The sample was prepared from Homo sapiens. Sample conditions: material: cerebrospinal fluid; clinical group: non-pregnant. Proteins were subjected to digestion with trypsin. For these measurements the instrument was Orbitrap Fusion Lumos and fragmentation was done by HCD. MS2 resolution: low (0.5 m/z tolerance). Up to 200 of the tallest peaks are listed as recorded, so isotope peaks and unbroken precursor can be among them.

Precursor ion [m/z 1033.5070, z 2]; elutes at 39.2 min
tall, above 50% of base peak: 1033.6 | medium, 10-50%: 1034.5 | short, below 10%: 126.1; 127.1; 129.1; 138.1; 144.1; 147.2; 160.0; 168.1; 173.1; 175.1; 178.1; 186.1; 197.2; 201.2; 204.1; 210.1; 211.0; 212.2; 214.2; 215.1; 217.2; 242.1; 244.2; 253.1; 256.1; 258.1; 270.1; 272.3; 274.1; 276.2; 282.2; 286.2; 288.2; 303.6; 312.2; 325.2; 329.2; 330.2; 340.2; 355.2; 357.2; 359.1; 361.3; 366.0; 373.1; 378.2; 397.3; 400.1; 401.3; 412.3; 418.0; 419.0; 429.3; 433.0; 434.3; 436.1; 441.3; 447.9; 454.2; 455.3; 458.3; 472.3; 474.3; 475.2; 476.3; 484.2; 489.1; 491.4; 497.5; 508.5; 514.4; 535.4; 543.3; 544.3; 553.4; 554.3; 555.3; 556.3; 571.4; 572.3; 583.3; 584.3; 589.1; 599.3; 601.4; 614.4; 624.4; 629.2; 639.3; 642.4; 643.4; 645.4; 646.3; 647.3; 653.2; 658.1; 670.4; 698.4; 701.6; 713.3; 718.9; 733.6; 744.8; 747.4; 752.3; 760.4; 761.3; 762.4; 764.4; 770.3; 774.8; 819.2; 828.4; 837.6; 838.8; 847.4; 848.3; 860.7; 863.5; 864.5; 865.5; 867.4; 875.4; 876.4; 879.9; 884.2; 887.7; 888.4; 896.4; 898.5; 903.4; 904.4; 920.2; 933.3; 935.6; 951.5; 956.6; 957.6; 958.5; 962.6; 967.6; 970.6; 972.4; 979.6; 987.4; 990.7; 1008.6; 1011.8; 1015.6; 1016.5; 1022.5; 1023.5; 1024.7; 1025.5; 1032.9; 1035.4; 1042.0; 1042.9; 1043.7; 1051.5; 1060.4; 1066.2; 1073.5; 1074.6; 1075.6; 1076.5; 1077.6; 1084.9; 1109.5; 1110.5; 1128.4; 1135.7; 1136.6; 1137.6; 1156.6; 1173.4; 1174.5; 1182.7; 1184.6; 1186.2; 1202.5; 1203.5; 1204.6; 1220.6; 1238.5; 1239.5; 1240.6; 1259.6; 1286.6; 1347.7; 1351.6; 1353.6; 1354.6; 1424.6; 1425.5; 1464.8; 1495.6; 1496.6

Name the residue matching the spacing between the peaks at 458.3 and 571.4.
Gap 113.1: leucine or isoleucine (L/I), residue mass 113.1.

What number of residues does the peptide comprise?
Peptide length = 19 residues.

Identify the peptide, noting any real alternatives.
KIDTIAADESFTQGDLGER
Probability correct: 99%
Alternative assignments: none in contention

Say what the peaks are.
175.1 y1, 361.3 y3, 474.3 y4, 646.3 y6, 875.4 y8, 1022.5 y9, 1109.5 y10, 1238.5 y11, 1353.6 y12, 1424.6 y13, 1495.6 y14, 242.1 b2, 357.2 b3, 458.3 b4, 571.4 b5, 642.4 b6, 713.3 b7, 828.4 b8, 957.6 b9, 286.2 y2-H2O, 629.2 y6-NH3, 340.2 b3-NH3, 553.4 b5-H2O, 554.3 b5-NH3, 624.4 b6-H2O, 1174.5 b11-NH3, 214.2 a2, 329.2 a3, 543.3 a5, 1024.7 prec-H2O++, 475.2 y4 iso1, 647.3 y6 iso1, 876.4 y8 iso1, 1110.5 y10 iso1, 1239.5 y11 iso1, 1425.5 y13 iso1, 1496.6 y14 iso1